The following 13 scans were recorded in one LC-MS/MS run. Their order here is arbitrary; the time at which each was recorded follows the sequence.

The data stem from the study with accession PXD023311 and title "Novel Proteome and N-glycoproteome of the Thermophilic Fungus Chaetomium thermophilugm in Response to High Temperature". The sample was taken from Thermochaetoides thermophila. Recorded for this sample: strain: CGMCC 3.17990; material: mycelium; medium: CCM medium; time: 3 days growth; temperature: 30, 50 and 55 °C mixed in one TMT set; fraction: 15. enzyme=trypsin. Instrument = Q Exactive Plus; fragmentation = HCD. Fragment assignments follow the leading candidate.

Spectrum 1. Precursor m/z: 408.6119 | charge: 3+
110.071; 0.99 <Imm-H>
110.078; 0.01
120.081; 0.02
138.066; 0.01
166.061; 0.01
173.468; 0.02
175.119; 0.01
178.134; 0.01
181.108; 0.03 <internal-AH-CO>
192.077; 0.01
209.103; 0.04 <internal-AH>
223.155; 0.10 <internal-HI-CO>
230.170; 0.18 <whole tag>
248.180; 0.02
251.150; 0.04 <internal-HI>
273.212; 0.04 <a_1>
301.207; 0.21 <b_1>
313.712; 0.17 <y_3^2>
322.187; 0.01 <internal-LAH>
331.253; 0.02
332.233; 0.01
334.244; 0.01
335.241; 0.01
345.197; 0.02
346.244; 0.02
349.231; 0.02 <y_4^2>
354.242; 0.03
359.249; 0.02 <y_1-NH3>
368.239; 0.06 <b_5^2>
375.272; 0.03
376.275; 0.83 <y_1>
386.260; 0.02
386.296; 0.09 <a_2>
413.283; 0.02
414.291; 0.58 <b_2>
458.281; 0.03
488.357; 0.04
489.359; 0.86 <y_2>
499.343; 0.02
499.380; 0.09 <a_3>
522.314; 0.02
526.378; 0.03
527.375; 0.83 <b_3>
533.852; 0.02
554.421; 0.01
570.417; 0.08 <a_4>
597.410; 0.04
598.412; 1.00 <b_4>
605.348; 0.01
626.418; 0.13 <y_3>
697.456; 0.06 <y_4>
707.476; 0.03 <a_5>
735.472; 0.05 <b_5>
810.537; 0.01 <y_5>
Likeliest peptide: [TMT6plex]-ALLAHIK[TMT6plex]
Posterior probability: 0.99
Next best: none
RT (min): 19.3

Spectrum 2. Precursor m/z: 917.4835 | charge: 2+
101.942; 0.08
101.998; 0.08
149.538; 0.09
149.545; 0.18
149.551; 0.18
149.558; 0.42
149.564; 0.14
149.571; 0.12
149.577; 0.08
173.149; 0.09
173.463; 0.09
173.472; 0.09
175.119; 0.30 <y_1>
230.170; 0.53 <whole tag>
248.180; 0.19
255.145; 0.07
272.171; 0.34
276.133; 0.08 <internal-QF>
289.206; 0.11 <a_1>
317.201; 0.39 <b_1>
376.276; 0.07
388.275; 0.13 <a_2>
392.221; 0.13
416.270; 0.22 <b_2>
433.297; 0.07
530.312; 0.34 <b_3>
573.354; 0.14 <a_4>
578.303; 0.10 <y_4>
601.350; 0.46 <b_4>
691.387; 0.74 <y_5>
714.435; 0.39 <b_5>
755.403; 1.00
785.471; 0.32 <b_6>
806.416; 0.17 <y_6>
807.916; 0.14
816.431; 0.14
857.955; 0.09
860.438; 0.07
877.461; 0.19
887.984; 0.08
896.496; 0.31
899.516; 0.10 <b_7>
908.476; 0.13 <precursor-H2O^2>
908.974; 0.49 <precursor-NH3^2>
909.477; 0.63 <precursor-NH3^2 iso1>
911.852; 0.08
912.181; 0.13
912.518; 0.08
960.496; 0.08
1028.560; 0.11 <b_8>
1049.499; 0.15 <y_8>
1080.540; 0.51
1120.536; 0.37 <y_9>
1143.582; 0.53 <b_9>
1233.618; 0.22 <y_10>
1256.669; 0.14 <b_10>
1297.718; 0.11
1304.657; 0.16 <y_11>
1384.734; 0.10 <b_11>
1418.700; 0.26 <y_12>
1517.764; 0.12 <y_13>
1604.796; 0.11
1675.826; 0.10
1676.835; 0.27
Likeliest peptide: [TMT6plex]-SVNALANEDIQFQR
Posterior probability: 0.99
Next best: none
RT (min): 21.9

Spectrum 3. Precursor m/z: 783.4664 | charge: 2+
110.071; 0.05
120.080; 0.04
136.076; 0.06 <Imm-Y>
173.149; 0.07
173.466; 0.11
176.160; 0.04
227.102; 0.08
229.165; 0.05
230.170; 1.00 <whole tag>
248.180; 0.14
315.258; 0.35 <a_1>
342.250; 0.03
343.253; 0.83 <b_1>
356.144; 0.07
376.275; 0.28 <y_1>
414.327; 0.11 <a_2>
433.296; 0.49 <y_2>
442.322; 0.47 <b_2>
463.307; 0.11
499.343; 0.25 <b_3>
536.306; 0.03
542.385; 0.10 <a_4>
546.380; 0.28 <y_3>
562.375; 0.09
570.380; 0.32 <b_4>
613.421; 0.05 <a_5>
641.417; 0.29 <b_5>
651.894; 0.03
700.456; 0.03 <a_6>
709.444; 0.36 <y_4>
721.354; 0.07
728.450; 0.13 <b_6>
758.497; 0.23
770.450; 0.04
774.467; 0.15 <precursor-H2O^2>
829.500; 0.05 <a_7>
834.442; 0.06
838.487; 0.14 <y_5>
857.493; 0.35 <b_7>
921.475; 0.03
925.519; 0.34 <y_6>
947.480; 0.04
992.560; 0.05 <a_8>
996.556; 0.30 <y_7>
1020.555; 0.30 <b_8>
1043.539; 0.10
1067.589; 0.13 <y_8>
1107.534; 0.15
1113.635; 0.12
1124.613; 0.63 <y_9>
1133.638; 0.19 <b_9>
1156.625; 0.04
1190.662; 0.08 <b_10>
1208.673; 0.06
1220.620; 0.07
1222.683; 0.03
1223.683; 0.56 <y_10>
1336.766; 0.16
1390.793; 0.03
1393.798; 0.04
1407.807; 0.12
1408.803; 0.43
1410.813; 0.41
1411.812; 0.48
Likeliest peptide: [TMT6plex]-LVGAASEYLGK[TMT6plex]
Posterior probability: 0.99
Next best: none
RT (min): 26.2

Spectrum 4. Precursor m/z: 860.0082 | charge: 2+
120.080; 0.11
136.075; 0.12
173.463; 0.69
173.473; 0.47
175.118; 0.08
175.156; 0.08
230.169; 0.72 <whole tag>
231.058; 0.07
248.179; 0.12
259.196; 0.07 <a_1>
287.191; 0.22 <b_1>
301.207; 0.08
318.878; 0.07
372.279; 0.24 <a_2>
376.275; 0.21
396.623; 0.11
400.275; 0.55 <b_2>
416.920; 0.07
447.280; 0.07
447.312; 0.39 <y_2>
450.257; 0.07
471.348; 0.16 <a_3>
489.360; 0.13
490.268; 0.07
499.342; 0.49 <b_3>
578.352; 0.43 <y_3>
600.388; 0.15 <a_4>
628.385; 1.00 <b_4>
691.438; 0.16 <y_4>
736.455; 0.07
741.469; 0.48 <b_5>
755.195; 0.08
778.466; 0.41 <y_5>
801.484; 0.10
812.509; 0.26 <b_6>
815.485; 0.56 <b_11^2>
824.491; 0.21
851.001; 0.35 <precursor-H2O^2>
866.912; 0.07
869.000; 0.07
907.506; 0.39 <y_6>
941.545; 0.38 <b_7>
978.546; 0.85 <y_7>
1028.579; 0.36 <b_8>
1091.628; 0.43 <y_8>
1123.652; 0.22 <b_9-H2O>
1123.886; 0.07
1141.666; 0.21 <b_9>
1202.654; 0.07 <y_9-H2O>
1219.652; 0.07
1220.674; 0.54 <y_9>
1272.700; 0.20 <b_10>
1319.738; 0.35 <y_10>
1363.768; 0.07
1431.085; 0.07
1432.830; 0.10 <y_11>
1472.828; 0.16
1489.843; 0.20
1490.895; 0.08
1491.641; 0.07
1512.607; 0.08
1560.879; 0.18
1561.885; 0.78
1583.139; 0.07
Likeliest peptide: [TMT6plex]-GLVEIAESIMK[TMT6plex]A
Posterior probability: 0.99
Next best: none
RT (min): 36.7

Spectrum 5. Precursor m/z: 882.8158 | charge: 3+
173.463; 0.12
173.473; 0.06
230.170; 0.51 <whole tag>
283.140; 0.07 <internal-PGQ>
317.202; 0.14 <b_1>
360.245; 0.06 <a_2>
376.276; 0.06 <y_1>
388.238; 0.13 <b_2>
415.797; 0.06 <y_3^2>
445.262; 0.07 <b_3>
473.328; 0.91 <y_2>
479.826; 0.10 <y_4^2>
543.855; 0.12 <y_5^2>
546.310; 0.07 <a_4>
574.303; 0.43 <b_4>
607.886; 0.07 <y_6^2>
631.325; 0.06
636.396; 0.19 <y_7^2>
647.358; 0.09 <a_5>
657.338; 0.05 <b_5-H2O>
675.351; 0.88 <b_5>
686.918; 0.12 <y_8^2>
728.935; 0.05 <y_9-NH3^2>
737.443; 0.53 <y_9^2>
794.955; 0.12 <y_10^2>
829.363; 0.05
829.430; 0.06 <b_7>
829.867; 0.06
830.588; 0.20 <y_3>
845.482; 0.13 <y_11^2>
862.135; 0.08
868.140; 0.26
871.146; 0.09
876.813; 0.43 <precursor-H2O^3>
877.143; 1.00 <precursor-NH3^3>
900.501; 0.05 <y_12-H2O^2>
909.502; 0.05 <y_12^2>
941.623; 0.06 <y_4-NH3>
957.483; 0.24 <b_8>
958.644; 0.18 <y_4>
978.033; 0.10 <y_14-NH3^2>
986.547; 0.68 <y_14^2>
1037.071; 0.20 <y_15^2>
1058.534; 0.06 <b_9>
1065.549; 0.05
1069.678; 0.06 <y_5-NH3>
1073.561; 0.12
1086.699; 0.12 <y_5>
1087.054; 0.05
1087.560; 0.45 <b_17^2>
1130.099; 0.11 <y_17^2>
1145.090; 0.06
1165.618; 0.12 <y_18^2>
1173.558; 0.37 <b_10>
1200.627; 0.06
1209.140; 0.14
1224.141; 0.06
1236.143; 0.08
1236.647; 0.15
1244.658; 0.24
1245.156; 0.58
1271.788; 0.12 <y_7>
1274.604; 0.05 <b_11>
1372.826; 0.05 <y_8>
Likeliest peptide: [TMT6plex]-SAGETPGQTDTTGQQQK[TMT6plex]PK[TMT6plex]
Posterior probability: 0.99
Next best: none
RT (min): 9.5

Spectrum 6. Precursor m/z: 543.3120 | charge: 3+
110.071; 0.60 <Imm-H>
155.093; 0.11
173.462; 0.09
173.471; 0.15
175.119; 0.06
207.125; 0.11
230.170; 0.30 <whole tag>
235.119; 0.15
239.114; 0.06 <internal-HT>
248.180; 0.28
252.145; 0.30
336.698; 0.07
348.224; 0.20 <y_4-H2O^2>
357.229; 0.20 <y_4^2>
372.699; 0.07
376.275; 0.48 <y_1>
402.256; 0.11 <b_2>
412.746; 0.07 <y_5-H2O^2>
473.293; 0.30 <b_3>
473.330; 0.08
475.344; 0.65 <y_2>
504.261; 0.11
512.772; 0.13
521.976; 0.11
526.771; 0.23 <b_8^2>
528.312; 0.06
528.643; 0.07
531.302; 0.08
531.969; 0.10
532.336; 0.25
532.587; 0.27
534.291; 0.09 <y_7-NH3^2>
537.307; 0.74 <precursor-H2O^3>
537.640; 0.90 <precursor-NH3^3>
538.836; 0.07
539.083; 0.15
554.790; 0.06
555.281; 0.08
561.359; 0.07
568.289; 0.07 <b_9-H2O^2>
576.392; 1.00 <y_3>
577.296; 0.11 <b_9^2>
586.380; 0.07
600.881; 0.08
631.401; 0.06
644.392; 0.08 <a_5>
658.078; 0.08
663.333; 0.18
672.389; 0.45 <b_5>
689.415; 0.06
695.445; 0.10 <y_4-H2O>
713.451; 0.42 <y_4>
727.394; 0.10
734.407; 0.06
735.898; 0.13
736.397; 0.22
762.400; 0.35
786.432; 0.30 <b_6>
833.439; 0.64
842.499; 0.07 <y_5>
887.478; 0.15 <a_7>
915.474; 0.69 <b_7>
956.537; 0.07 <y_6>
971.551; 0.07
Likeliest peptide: [TMT6plex]-TAAAQNEHTVK[TMT6plex]
Posterior probability: 0.99
Next best: none
RT (min): 7.6

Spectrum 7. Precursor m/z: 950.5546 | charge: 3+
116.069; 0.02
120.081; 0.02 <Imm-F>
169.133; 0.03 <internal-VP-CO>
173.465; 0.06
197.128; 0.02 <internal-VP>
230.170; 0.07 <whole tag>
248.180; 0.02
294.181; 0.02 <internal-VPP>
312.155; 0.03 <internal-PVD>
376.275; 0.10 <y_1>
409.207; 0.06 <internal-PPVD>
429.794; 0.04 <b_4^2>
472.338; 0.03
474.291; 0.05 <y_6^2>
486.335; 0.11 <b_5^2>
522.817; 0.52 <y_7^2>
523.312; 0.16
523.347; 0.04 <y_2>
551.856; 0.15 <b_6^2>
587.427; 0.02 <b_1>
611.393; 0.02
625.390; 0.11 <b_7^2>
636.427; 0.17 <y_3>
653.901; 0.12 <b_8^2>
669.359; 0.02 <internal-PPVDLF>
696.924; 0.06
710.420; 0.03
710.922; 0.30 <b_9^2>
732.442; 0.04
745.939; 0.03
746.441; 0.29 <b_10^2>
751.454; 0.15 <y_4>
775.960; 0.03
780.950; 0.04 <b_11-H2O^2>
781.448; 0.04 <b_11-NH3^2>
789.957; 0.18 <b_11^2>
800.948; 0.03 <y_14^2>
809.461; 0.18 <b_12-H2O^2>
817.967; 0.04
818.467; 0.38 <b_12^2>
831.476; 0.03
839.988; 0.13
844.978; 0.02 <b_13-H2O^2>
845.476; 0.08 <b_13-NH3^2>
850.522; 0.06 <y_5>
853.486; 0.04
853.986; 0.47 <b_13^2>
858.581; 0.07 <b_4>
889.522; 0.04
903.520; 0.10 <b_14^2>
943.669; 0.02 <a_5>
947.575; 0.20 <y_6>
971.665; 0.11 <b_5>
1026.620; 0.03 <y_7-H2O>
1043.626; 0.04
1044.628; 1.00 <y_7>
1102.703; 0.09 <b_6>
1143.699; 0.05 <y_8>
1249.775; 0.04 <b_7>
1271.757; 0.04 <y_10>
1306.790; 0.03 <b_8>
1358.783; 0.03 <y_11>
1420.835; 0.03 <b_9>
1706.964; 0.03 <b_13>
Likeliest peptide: [TMT6plex]-K[TMT6plex]GTLIMFGNASGAVPPVDLFK[TMT6plex]
Posterior probability: 0.99
Next best: none
RT (min): 32.9

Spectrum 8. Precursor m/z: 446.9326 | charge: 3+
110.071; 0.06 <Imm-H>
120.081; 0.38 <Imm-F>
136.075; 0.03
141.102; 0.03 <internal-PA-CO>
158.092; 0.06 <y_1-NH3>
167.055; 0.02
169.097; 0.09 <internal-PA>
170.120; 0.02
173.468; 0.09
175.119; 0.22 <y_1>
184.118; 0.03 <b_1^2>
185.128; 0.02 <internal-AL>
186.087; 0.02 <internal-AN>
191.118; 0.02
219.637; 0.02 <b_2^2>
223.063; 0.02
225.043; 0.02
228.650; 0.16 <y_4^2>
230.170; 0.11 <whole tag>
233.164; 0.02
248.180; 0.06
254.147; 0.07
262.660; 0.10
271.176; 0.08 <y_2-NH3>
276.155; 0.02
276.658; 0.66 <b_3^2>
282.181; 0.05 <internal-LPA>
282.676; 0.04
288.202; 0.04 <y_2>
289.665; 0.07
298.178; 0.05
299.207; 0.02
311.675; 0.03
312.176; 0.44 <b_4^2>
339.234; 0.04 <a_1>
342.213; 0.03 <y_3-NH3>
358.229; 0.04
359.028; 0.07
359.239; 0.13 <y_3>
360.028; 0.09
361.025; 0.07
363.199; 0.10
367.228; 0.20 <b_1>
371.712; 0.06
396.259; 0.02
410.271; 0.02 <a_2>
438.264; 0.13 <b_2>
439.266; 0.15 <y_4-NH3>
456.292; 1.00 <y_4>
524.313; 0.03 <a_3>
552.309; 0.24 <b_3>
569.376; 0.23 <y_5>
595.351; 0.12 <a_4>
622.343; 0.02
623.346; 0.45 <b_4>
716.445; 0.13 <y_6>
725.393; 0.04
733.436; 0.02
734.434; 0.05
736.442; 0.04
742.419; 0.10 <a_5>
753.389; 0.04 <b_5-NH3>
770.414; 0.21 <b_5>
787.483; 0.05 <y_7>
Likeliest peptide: [TMT6plex]-HANAFLPALR
Posterior probability: 0.99
Next best: none
RT (min): 19.8

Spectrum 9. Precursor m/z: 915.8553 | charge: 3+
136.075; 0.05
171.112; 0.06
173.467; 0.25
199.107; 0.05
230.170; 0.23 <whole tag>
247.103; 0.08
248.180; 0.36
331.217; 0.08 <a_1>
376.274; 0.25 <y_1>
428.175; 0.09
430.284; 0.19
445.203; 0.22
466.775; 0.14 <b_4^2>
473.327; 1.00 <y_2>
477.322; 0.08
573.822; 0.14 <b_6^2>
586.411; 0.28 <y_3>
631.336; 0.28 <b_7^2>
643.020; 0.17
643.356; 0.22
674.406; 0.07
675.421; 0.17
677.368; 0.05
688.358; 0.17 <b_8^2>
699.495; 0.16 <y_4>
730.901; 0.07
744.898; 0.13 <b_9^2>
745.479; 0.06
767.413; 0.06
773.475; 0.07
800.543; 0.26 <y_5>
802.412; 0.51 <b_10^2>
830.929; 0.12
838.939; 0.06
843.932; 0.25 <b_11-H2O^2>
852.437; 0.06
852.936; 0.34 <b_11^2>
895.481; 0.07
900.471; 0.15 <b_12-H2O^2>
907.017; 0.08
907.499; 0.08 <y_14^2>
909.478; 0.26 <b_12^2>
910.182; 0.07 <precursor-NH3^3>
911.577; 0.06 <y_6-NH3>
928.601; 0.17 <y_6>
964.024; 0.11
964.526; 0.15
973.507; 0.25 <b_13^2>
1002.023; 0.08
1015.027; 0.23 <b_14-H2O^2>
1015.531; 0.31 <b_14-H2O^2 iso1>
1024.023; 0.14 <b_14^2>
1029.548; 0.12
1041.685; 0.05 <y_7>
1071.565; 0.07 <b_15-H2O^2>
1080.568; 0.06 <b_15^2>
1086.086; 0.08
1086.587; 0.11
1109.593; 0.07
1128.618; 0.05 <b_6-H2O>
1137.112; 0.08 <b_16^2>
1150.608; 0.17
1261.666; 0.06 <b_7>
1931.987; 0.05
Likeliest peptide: [TMT6plex]-ETK[TMT6plex]DVDDNLDTIQTLLPK[TMT6plex]
Posterior probability: 0.98
Next best: none
RT (min): 28.8

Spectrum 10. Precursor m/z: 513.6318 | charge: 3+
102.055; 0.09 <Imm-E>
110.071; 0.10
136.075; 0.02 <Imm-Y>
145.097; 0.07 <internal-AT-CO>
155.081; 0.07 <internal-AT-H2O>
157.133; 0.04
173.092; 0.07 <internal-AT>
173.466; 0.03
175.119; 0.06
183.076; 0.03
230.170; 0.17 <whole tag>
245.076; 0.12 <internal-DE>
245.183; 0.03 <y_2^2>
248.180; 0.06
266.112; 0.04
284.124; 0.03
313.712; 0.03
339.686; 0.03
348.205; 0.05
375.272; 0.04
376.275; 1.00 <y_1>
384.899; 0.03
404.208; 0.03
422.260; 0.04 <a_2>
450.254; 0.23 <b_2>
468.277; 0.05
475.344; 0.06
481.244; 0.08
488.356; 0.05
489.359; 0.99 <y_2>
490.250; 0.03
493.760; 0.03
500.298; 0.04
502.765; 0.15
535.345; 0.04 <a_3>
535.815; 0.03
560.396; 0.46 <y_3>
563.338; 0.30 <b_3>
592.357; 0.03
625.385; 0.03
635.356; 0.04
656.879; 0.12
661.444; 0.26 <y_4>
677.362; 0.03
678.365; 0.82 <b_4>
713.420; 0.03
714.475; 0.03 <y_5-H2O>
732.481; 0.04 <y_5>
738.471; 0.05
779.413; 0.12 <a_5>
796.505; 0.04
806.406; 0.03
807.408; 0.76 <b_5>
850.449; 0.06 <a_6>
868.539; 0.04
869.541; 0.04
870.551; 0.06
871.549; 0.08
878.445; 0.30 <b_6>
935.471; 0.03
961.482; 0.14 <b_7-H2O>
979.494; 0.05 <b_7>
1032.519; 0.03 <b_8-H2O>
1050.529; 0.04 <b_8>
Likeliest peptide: [TMT6plex]-GYIDEATAIK[TMT6plex]
Posterior probability: 0.99
Next best: none
RT (min): 21.4

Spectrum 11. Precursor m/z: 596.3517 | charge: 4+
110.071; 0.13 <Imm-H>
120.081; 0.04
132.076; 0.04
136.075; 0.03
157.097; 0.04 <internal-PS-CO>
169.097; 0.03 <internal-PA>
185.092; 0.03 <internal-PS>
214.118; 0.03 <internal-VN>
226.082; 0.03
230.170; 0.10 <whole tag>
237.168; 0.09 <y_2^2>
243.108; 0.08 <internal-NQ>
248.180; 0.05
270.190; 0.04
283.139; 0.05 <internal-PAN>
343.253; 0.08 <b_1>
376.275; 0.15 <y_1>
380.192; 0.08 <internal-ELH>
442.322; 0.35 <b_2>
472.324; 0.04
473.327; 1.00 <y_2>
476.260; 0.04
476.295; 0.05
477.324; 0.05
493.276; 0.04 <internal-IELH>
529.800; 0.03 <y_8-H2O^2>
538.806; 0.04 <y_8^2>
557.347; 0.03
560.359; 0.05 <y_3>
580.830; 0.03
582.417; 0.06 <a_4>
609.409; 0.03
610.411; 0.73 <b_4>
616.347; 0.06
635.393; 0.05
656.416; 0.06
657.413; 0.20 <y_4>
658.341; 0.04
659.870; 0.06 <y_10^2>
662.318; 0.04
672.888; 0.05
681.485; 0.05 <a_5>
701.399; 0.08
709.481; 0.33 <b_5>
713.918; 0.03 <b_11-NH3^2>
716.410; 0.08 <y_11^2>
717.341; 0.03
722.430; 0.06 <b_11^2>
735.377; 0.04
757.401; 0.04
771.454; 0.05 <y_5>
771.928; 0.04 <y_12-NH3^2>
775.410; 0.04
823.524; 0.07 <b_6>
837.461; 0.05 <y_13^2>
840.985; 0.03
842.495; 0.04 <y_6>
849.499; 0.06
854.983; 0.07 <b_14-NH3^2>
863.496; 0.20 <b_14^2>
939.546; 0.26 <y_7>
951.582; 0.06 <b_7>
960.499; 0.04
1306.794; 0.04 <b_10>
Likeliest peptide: [TMT6plex]-IVPAVNQIELHPANPSPK[TMT6plex]
Posterior probability: 0.99
Next best: none
RT (min): 22.9

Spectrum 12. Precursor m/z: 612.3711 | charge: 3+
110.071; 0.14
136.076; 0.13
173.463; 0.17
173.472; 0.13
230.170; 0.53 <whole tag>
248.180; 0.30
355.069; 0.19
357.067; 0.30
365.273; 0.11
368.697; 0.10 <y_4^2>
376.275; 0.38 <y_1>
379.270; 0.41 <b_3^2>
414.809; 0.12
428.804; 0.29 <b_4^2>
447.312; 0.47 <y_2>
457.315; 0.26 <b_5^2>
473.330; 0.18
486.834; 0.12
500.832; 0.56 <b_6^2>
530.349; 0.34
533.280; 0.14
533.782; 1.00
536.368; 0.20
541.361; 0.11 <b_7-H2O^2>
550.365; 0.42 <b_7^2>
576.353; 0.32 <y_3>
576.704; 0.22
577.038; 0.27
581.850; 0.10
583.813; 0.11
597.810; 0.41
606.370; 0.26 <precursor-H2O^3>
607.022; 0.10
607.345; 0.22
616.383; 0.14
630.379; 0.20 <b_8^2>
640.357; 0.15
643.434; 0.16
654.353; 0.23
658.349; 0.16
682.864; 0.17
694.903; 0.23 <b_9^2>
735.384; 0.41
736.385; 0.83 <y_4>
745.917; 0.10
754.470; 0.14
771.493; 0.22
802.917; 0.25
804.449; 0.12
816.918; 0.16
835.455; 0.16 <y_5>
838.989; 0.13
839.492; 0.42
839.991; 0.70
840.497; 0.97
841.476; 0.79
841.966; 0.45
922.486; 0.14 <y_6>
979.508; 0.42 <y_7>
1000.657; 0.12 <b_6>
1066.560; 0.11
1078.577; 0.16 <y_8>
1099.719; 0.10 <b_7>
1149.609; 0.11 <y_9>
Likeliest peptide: [TMT6plex]-K[TMT6plex]VAVGSVC[Carbamidomethyl]EAK[TMT6plex]
Posterior probability: 0.99
Next best: none
RT (min): 14.2

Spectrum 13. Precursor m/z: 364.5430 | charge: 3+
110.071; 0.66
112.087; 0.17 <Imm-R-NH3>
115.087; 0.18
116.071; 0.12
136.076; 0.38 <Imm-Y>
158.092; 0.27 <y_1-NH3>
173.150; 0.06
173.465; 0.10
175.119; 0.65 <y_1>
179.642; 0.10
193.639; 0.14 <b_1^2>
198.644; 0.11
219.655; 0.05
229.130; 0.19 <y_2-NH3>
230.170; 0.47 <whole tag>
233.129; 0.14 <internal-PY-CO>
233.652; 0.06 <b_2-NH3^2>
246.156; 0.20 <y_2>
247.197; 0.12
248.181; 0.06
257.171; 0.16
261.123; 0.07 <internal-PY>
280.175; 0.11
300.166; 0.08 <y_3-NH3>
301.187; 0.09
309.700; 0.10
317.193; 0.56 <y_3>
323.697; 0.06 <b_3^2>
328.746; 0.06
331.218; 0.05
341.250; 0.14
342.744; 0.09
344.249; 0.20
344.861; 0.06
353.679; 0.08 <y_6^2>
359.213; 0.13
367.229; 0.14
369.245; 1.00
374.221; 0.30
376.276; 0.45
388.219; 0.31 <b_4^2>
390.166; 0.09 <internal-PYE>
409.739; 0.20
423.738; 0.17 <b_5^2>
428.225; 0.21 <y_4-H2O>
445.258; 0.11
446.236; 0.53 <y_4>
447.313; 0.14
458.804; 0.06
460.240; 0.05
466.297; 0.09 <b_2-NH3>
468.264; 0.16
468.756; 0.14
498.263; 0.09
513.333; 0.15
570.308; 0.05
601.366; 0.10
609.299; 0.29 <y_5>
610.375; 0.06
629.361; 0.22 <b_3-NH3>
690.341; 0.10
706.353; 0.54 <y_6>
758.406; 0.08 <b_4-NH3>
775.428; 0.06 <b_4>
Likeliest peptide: [TMT6plex]-RPYEAAR
Posterior probability: 0.99
Next best: none
RT (min): 6.4